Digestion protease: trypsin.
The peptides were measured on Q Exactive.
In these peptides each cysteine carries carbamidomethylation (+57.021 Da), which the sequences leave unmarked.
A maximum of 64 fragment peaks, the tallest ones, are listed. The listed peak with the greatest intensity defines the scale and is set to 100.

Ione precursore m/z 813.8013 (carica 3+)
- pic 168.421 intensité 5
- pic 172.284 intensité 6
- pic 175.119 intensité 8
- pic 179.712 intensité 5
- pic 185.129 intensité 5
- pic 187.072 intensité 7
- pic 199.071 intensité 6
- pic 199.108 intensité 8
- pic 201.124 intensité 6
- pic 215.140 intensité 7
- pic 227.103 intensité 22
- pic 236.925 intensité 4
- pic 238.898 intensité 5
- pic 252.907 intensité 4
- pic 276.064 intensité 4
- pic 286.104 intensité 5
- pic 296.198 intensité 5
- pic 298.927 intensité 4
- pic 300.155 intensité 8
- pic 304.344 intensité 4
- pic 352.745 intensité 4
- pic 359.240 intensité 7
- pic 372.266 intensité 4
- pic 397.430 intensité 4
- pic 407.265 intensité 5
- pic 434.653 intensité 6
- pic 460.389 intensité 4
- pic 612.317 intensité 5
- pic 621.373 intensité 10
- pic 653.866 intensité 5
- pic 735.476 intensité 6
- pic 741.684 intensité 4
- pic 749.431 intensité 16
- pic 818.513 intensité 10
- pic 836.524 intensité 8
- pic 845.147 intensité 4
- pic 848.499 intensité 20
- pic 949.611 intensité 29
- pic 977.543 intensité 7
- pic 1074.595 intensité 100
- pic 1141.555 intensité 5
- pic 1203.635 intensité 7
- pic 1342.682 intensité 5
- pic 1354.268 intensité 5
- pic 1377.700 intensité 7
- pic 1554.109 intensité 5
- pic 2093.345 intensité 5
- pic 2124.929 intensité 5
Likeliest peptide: KLSPPLVTLLSSEPEVQYVALR
P(correct): 0.99
Other possibilities: none found
Modifications: none; Formula: C112H187N27O33; Calculated monoisotopic mass: 2438.3785 Da; Cleavages seen: 12 of 21; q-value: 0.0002; Observed mass: 2438.382 Da; Order taken from the database: K1-V7, Y18-V19, A20-L21
Fragment assignments: 175.119 (y1) | 185.129 (int(AL)) | 199.108 (int(EP-CO)) | 201.124 (int(LS)) | 215.140 (int(TL)) | 227.103 (int(EP)) | 359.240 (y3) | 407.265 (int(PPLV)) | 621.373 (y5) | 735.476 (b7) | 749.431 (y6) | 818.513 (b8-H2O) | 836.524 (b8) | 848.499 (y7) | 949.611 (b9) | 977.543 (y8) | 1074.595 (y9) | 1203.635 (y10) | 1377.700 (y12)